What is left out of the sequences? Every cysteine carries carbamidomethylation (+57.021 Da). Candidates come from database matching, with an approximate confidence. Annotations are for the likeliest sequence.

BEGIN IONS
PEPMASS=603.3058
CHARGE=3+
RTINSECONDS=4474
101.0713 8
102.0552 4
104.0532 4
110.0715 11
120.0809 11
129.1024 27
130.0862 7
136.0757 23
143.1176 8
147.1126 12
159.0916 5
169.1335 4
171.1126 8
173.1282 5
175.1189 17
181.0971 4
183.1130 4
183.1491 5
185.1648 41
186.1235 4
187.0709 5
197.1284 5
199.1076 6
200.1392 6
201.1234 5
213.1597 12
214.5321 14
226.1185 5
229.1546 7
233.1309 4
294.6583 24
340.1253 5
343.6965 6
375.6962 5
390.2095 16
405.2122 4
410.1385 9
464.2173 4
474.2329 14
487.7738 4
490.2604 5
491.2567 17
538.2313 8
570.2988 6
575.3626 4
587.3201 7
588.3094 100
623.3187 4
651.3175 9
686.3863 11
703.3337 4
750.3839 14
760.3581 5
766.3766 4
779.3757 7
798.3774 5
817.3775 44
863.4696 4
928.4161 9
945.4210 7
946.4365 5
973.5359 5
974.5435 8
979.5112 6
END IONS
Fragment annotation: 175.1189 (y(1)+ +R), 390.2095 (y(4)+ +GTG), 491.2567 (y(5)+ +T), 588.3094 (y(6)+ +P), 294.6583 (y(6)++), 703.3337 (y(7)+ +D), 760.3581 (y(8)+ +G), 817.3775 (y(9)+ +G), 798.3774 (y(15)++), 213.1597 (b(2)+ +VI), 750.3839 (b(6)+), 375.6962 (b(6)++), 863.4696 (b(7)+ +I), 474.2329 (y(5)-NH3+), 570.2988 (y(6)-H2O+), 928.4161 (y(10)-NH3+), 464.2173 (y(10)-H2O++), 766.3766 (y(15)-CH4SO++), 686.3863 (b(6)-CH4SO+), 185.1648 (a(2)+), 171.1126 (PT-CO internal), 181.0971 (PT-H2O internal), 199.1076 (PT internal), 410.1385 (DFM[Oxidation] internal), 538.2313 (KDFM[Oxidation] internal), 101.0713 (immonium Q), 104.0532 (immonium M), 120.0809 (immonium F)
Assignment: VIKDFM[Oxidation]IQGGDPTGTGR (0.99)
Molecular formula: C77H126N22O26S
Monoisotopic mass: 1806.8934 Da
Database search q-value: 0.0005
Observed mass: 1806.896 Da
Order not fixed by the main ion series: V1-I2, K3-M6, G14-G16

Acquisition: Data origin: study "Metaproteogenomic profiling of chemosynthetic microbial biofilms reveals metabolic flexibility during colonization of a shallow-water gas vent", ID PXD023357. Experimental condition: organism: microbial mat metagenome (Epsilon- and Gammaproteobacteria); material: filamentous microbial biofilm; setting: shallow-water marine gas vent, about 3 m depth; extract: total protein, Laemmli buffer and urea, in-gel trypsin digest; method: label-free nanoLC-MS/MS, C18, Q Exactive HF, data-dependent acquisition. Protease for the digest: trypsin.